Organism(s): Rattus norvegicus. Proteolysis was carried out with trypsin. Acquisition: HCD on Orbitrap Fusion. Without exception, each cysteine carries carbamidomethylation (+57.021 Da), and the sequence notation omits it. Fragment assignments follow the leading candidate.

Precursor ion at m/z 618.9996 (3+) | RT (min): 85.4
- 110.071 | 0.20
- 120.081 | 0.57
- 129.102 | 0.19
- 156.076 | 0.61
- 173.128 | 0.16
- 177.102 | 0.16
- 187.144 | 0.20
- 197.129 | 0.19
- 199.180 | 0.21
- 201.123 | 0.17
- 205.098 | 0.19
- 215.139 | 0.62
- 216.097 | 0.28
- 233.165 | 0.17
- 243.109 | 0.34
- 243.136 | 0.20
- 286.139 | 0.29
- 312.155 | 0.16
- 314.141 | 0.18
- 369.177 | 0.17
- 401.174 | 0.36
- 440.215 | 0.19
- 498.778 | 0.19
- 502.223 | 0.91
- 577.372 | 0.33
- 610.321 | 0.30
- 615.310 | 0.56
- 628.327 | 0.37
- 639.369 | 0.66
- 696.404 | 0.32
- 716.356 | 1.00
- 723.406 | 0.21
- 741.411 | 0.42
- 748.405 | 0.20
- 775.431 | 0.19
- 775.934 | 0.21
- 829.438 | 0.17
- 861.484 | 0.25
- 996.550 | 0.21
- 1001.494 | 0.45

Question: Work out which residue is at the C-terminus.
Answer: H = histidine.

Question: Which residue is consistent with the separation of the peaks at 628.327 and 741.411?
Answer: The spacing of 113.084 matches leucine or isoleucine (L/I), whose residue mass is 113.084.

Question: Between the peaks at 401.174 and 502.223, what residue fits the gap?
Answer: gap=101.049; residue=threonine (T); residue mass=101.048

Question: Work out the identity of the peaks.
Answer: 156.076 -> y1 +H, 243.109 -> y2 +S, 314.141 -> y3 +A, 401.174 -> y4 +S, 502.223 -> y5 +T, 615.310 -> y6 +L, 716.356 -> y7 +T, 829.438 -> y8 +I, 1001.494 -> y10 +GD, 243.136 -> b2 +EI, 628.327 -> b6, 741.411 -> b7 +I, 312.155 -> b3-H2O, 440.215 -> b4-H2O, 610.321 -> b6-H2O, 723.406 -> b7-H2O, 215.139 -> a2, 173.128 -> internal-IS-CO, 201.123 -> internal-IS, 216.097 -> internal-SQ, 286.139 -> internal-IGD, 110.071 -> imm(H)

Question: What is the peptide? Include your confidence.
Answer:
1. EISQLGIIGDITLTSASH [0.99]

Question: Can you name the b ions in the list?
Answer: b2, b6 and b7.

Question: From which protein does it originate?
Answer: Galectin-3 (Lgals3, P08699), residues 242 to 259; number of other genes with the same peptide: 4.